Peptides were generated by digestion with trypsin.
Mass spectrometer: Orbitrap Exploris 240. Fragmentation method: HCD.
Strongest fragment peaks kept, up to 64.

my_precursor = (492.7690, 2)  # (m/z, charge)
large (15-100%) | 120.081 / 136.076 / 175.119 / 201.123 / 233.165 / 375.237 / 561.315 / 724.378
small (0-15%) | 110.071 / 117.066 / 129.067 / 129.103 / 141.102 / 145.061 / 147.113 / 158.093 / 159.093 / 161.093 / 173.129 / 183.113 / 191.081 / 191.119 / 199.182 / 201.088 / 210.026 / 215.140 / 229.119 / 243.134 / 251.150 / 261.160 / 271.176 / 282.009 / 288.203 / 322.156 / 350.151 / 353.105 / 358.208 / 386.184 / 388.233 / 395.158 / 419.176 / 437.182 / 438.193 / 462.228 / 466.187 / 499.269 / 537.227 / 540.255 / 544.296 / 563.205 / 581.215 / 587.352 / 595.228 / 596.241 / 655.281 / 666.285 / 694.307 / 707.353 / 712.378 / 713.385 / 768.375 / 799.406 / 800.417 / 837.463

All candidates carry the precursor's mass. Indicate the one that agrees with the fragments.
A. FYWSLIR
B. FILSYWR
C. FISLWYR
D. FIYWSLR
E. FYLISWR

D, that is, FIYWSLR. Per candidate, the matched b and y ions number 3 for A, 4 for B, 4 for C, 7 for D and 3 for E.

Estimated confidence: 0.99
Peak identities: y1 = 175.119, y2 = 288.203, y3 = 375.237, y4 = 561.315, y5 = 724.378, y6 = 837.463, b2 = 261.160, y1-NH3 = 158.093, y2-NH3 = 271.176, y3-NH3 = 358.208, y5-NH3 = 707.353, a2 = 233.165, SL-CO internal = 173.129, SL-H2O internal = 183.113, SL internal = 201.123, YW-CO internal = 322.156, YW internal = 350.151, YWS internal = 437.182, immonium F = 120.081, immonium Y = 136.076, immonium W = 159.093